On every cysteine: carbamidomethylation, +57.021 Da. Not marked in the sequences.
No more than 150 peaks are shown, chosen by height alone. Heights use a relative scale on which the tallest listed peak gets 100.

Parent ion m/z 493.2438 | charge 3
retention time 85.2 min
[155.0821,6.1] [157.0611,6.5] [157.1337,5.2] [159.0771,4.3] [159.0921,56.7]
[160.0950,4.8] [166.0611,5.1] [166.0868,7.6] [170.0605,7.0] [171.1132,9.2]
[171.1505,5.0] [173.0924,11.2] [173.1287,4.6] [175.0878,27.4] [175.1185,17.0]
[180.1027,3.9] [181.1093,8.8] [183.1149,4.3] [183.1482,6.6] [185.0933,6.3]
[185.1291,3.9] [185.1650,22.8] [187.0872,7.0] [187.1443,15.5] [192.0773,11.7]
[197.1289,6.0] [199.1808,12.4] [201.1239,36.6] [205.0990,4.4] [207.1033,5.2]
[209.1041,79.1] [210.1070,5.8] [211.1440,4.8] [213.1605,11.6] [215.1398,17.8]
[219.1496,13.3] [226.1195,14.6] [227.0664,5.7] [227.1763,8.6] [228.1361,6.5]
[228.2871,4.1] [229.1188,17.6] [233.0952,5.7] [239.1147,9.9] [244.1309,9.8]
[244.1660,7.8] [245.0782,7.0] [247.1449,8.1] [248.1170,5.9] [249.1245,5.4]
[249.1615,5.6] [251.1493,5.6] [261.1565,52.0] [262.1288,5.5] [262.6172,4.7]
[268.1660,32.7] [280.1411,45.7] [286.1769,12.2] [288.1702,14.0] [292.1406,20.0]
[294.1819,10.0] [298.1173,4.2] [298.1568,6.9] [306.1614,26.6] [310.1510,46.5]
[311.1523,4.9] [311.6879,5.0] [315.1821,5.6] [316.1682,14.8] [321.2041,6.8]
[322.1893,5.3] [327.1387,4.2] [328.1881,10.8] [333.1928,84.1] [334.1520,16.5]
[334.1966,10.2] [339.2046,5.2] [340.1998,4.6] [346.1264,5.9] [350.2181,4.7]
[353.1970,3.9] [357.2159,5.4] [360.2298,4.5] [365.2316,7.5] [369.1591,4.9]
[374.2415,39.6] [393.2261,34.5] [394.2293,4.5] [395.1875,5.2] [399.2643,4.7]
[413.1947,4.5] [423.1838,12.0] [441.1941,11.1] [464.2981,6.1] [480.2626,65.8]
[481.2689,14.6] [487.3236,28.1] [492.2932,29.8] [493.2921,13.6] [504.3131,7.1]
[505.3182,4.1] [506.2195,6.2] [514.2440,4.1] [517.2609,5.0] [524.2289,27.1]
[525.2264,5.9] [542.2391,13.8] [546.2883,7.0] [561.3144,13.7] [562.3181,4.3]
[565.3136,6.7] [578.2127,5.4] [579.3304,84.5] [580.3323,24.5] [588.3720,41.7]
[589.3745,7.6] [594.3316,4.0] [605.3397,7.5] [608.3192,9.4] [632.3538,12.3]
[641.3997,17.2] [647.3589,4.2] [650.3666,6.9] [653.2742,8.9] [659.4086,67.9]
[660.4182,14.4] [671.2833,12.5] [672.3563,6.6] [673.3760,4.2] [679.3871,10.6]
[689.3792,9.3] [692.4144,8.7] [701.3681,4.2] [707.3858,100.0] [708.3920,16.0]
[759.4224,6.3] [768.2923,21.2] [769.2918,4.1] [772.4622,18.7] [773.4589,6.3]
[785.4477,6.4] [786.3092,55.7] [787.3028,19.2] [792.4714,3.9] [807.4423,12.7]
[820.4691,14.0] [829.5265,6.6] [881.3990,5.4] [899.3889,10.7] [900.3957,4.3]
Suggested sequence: AHTMTEDIVFWK [0.99]
Modified residues: none | Elemental formula: C68H100N16O19S | Precursor error: +1.6 ppm | Cleavages seen: 9 of 11 | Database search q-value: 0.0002 | Protein match: Clathrin heavy chain (100233163, B7XFU6) | Location: 107-118 | Protein's organism: Bombyx mori
Ions assigned:
Imm-W 159.0921
Imm-W 13C 160.0950
a(2) 181.1093
b(2) 209.1041
b(2) 13C 210.1070
b(5)-H2O^2 262.6172
b(3)-H2O 292.1406
b(3) 310.1510
b(3) 13C 311.1523
y(2)-H2O 315.1821
y(2)-NH3 316.1682
b(6)-H2O^2 327.1387
internal DIV 328.1881
y(2) 333.1928
y(2) 13C 334.1966
internal TED 346.1264
internal IVF 360.2298
a(4) 413.1947
b(4)-H2O 423.1838
b(4) 441.1941
y(3) 480.2626
y(3) 13C 481.2689
a(5) 514.2440
b(5)-H2O 524.2289
b(5) 542.2391
y(4) 579.3304
y(4) 13C 580.3323
b(6)-H2O 653.2742
b(6) 671.2833
y(5) 692.4144
b(7)-H2O 768.2923
b(7)-H2O 13C 769.2918
b(7) 786.3092
y(6) 807.4423
b(8) 899.3889
b(8) 13C 900.3957
Another precursor seems to contribute: AAHLVSAGIATLLNK/3 at m/z 493.63, with y(2) 261.1565, b(3) 280.1411, y(3) 374.2415, b(4) 393.2261, y(4) 487.3236, b(5) 492.2932, y(5) 588.3720, b(7) 650.3666, y(6) 659.4086, b(8) 707.3858, b(9) 820.4691

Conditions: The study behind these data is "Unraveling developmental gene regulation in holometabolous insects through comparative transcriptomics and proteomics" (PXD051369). The sample analysed here came from Bombyx mori. Sample conditions: material: whole animal; time: pupa, day 3 post-pupation; stage: pupa. The protease used was trypsin. For these measurements the instrument was Orbitrap Exploris 480 and fragmentation was done by HCD.